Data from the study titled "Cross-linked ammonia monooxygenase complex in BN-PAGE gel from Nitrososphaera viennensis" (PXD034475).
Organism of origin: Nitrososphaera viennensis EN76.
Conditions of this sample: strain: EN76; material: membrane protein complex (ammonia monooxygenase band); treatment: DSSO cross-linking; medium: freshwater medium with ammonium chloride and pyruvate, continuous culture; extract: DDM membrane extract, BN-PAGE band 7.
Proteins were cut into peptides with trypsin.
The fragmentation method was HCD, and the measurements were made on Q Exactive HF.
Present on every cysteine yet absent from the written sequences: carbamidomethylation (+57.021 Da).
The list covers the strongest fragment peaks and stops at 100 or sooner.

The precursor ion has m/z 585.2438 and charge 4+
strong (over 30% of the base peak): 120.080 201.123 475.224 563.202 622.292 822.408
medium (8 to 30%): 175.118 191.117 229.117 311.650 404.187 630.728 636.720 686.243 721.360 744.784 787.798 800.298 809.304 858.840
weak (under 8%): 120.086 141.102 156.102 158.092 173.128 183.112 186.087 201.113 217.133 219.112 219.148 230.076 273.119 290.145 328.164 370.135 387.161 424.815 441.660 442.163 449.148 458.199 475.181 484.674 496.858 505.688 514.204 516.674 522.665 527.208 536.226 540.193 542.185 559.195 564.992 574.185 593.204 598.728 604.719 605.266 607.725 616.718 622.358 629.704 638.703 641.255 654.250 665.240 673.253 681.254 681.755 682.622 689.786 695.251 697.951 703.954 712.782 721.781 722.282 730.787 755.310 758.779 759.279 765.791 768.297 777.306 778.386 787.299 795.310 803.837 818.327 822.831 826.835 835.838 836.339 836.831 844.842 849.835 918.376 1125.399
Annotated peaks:
175.118 → y1 +R
290.145 → y2 +D
404.187 → y3 +N
475.224 → y4 +A
622.292 → y5 +F
311.650 → y5²⁺
721.360 → y6 +V
822.408 → y7 +T
229.117 → b2 +DI
1125.399 → b11
158.092 → y1-NH3
273.119 → y2-NH3
387.161 → y3-NH3
458.199 → y4-NH3
605.266 → y5-NH3
201.123 → a2
186.087 → int(QG)
191.117 → int(FA-CO)
219.112 → int(FA)
230.076 → int(ND)
120.080 → imm F
Possible peptides:
1. DIIDSQGDAGDM(+15.99)PFTVFANDR plus a calcium ion in place of two protons (+37.947 Da), site not determined (prob. 0.40)
2. another sequence or form (prob. 0.60)
Measured neutral mass: 2336.946 Da